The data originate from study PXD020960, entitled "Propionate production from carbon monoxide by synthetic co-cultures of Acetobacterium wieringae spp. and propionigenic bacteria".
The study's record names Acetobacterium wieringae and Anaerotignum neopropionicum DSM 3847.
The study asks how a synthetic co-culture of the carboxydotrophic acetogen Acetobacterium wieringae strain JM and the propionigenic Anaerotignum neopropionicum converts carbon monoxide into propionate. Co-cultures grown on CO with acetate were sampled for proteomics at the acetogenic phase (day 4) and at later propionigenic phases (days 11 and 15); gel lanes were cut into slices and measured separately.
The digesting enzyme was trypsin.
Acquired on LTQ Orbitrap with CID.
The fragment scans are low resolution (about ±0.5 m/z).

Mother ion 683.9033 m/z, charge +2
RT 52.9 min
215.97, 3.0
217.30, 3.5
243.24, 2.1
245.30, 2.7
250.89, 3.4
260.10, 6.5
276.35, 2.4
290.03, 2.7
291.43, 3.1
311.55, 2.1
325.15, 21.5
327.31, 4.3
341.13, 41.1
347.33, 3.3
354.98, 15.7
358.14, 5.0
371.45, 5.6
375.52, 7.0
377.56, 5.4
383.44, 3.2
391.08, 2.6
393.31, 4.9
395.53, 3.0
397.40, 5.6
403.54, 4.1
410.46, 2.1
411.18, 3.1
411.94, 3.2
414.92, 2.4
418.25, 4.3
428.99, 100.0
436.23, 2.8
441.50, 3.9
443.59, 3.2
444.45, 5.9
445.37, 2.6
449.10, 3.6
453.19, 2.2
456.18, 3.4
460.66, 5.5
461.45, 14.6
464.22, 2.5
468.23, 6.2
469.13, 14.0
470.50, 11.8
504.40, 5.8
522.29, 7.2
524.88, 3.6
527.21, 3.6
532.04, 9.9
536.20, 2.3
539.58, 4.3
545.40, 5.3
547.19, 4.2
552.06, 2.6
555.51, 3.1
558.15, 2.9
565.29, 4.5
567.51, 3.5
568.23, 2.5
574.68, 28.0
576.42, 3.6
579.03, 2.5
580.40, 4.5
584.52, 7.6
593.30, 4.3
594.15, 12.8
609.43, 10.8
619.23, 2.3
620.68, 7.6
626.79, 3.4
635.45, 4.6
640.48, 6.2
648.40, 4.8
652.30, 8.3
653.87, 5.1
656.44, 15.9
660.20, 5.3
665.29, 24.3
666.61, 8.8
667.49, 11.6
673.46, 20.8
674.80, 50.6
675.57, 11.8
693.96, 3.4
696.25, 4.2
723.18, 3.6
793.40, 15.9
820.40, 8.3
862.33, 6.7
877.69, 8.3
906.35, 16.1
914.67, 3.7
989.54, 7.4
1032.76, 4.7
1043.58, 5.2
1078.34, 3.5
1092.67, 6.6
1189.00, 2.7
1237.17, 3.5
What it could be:
1. [-17.0265]-QVIEQIVINTVK (prob. 0.99)
Molecular formula: C62H107N15O19
Monoisotopic mass: 1365.7868 Da
Precursor error: +3.9 ppm
Backbone bonds with an ion: 6 of 11
Observed mass: 1365.792 Da
Stretches of unproven order: Q1-I3, Q5-I6, T10-K12
Annotation:
y3 +TVK	347.33
y4 +N	461.45
y5 +I	574.68
y6 +V	673.46
y8 +QI	914.67
y9 +E	1043.58
b4	453.19
b7 +QIV	793.40
b8 +I	906.35
y6-NH3	656.44
b4-NH3	436.23
parent-H2O²⁺	674.80